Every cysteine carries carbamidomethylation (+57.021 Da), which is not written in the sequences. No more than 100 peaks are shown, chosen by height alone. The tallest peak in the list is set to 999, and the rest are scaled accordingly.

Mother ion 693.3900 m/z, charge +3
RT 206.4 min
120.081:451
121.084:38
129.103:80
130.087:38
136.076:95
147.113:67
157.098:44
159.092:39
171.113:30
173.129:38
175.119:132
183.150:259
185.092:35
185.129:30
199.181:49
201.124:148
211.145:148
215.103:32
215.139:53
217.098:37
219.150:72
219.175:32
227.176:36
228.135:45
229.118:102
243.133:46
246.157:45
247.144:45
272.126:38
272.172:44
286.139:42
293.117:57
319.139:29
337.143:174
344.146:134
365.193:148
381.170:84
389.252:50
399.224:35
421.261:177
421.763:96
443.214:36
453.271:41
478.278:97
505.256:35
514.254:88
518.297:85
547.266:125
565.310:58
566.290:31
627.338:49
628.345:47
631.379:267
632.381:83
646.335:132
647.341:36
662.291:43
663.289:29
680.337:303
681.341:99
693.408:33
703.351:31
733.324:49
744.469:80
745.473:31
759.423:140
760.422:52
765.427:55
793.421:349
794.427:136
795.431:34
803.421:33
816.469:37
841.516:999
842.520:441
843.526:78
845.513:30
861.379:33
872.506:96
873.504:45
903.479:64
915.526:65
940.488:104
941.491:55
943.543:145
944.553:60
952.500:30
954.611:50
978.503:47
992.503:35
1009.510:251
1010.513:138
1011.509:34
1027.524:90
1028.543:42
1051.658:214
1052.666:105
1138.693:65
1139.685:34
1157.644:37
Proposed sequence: [Carbamyl]-ALHLSDLFSPLPILELTR
Conf.: near certain
Also possible: none found
Calculated mass: 2077.1572 Da | Source protein: Leucine-rich repeat-containing protein 41 (LRRC41, Q15345) | Location: 524-541 | Organism: Homo sapiens | Neutral mass: 2077.148 Da | Residues the ladder does not order: A1-L2, P10-L11, L16-T17
Matched peaks:
175.12  y1
389.25  y3
518.30  y4
631.38  y5
744.47  y6
841.52  y7
421.26  y7^2
1051.66  y9
1138.69  y10
228.14  b2
365.19  b3
478.28  b4
565.31  b5
680.34  b6
793.42  b7
940.49  b8
1027.52  b9
1009.51  b9-H2O
505.26  b9-H2O^2
765.43  a7
157.10  int SP-CO
173.13  int LS-CO
183.15  int PL-CO
185.09  int SP
199.18  int IL-CO
201.12  int LS
211.15  int PL
215.14  int LT
227.18  int IL
229.12  int DL
243.13  int LE
453.27  int PILE
120.08  imm F
121.08  imm F isotope
421.76  y7^2 isotope
632.38  y5 isotope
681.34  b6 isotope
745.47  y6 isotope
794.43  b7 isotope
795.43  b7 2nd isotope
842.52  y7 isotope
843.53  y7 2nd isotope
941.49  b8 isotope
1010.51  b9-H2O isotope
1011.51  b9-H2O 2nd isotope
1052.67  y9 isotope

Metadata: This sample is of Homo sapiens origin. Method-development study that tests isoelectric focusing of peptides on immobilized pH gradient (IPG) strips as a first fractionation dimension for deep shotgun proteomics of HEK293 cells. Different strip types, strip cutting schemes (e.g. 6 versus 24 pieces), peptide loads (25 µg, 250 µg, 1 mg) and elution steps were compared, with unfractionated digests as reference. Recorded for this sample: run type: fraction series; strain: HEK293; material: cells; dose: 250 µg peptide; fraction: 02. Enzymatic digestion was performed using trypsin. Fragmentation | HCD.